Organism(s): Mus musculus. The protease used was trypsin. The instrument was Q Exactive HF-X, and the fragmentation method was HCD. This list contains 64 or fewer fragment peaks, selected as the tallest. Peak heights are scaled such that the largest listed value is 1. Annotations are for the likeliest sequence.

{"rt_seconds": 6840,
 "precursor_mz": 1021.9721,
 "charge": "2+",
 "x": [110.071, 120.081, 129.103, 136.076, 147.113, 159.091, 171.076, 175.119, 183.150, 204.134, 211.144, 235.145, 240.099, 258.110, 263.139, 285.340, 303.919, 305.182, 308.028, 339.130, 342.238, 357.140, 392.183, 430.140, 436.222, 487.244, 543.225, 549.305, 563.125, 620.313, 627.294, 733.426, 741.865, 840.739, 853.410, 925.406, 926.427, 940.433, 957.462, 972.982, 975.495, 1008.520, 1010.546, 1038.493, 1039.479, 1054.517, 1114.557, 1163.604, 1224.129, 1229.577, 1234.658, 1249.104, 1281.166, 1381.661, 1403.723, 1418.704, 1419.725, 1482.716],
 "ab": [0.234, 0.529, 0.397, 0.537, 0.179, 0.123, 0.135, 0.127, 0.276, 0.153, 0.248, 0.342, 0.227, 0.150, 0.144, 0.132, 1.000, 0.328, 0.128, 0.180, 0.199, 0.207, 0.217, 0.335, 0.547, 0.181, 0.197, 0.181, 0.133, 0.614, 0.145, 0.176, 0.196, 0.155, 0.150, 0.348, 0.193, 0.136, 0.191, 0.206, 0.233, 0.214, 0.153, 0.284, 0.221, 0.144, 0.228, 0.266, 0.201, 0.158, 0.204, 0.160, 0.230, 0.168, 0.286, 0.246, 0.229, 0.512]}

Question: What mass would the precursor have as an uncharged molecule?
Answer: Subtract 1.00728 from the m/z and multiply the result by 2: 2041.930 Da.

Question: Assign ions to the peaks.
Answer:
y1 +K	147.113
y2 +G	204.134
y3 +T	305.182
y4 +M	436.222
y5 +L	549.305
y7 +LA	733.426
y11	1163.604
y13 +M(+15.99)A	1381.661
y14 +T	1482.716
y14++	741.865
y1-H2O	129.103
b4-H2O	430.140
b5-H2O	543.225

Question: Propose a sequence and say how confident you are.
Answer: ADC(+57.02)TITM(+15.99)ADSDLLALMTGK
Probability: 0.90
Lower-ranked matches: none found

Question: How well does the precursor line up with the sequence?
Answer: The error is -3.6 ppm relative to the theoretical m/z of 1021.9758.

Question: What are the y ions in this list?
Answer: y1, y2, y3, y4, y5, y7, y11, y13 and y14.

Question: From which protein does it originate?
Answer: Sterol carrier protein 2 (Scp2, P32020), residues 493 to 511.